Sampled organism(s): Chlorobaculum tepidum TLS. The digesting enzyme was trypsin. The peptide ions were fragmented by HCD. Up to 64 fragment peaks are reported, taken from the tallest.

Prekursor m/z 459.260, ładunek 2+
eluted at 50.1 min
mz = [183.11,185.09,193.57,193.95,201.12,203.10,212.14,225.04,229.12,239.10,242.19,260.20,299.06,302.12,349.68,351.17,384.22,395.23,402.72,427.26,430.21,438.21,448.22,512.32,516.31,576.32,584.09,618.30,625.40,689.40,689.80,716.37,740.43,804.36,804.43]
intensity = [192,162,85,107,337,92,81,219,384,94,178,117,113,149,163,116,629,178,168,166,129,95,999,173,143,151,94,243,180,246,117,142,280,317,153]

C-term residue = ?
Lysine (K)

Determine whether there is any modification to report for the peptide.
Yep: oxidation on M7.

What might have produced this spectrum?
LDLKPGM[+15.9949]K - 99%

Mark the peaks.
a2 = 201.12, b2 = 229.12, int. PGM[+15.9949] = 302.12, y3 = 351.17, y4-CH4SO = 384.22, y7 2+ = 402.72, p-CH4SO 2+ = 427.26, y4-H2O = 430.21, y4 = 448.22, y5-CH4SO = 512.32, y5 = 576.32, y6-CH4SO = 625.40, y6 = 689.40, y7-CH4SO = 740.43, y7 = 804.43